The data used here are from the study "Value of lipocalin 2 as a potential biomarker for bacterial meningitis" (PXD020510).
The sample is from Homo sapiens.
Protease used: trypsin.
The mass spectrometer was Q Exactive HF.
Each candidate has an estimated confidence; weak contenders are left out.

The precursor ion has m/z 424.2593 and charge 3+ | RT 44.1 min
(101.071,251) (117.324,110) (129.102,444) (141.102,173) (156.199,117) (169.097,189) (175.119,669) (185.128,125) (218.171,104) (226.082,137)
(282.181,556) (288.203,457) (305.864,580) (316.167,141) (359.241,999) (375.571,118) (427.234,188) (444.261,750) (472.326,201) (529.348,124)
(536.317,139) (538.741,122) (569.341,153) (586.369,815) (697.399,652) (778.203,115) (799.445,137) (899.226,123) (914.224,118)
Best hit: KFPAIQNLALR [99%]
Error: +0.3 ppm | Share of listed intensity explained: 73% | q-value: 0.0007 | From protein: Monocyte differentiation antigen CD14 (CD14, P08571) | Position in protein: 220-230 | Organism: Homo sapiens | Precursor neutral mass: 1269.756 Da | Specificity: one end was not made by the enzyme | Order not fixed by the main ion series: K1-A4, I5-Q6
Matched peaks: y_1 at 175.12, y_2 at 288.20, y_3 at 359.24, y_4 at 472.33, y_5 at 586.37, b_4 at 444.26, b_7 at 799.45, y_5-NH3 at 569.34, y_6-NH3 at 697.40, b_4-NH3 at 427.23, PA-CO internal at 141.10, PA internal at 169.10, AI internal at 185.13, PAI internal at 282.18, FPA internal at 316.17, imm Q at 101.07